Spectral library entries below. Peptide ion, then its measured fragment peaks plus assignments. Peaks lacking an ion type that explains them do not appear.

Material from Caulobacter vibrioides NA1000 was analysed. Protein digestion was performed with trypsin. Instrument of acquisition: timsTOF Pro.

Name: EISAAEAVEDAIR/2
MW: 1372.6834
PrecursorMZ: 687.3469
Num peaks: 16
215.142 20 a2
288.202 6 y2
312.154 62 b3-H2O
330.165 7 b3
359.239 7 y3
383.192 19 b4-H2O
583.275 21 b6-H2O
585.301 7 y5-H2O
603.308 72 y5
702.373 100 y6
771.380 7 b8
773.415 77 y7
902.456 65 y8
973.493 57 y9
1044.527 16 y10
1131.567 62 y11
Est. probability: 99%